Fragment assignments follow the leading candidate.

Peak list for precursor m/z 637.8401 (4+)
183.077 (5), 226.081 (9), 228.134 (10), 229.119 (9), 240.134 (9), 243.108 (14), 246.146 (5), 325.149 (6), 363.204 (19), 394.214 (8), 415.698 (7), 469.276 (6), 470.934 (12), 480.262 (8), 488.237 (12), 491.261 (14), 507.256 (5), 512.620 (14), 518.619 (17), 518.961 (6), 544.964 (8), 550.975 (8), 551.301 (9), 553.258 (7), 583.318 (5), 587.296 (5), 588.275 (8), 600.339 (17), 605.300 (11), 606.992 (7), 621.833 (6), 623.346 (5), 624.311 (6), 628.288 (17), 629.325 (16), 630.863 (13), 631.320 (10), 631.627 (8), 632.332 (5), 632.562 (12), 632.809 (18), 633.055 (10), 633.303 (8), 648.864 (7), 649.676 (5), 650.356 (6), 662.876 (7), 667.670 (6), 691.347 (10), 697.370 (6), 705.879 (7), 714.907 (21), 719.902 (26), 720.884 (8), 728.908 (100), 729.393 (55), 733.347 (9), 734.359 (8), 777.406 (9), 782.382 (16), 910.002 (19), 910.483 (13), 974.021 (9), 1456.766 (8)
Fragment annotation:
246.146: y2+
488.237: y4+
630.863: b10++
1456.766: b12+
728.908: b12++
777.406: b13++
518.619: b13+++
550.975: b14+++
583.318: b15+++
910.002: b16++
606.992: b16+++
974.021: b17++
649.676: b17+++
228.134: y2-H2O+
229.119: y2-NH3+
240.134: b2-H2O+
621.833: b10-H2O++
719.902: b12-H2O++
363.204: int. PPPA
394.214: int. KQH
491.261: int. KQHP
605.300: int. PPPAQN
518.961: b13+++ M+1
551.301: b14+++ M+1
Match: EKPRVQEKQHPVPPPAQNQNQV [highly likely]
Modified residues: none | Monoisotopic mass: 2547.3306 Da | Precursor mass error: +0.3 ppm | Share of listed intensity explained: 45% | Bond coverage: 9 of 21 | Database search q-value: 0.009 | Protein: Zyxin (ZYX, Q15942) | Species: Homo sapiens | Order not fixed by the main ion series: E1-H10, P11-V12, Q19-N20, Q21-V22

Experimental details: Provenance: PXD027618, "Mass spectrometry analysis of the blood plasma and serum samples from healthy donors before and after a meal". Sampled organism(s): Homo sapiens. Healthy donors gave serum before a meal and 3, 5, 7 and 9 h after a meal to follow how microbiota-derived (non-human) peptides in the bloodstream change over time after food intake. Serum peptidomes were searched against a combined human and human-microbiota protein database. Sample conditions: material: blood serum; clinical group: healthy; extract: endogenous peptides (below 10 kDa ultrafiltrate, C18 desalted). These are peptides measured without any protease digest. Instrument for these spectra: Q Exactive HF.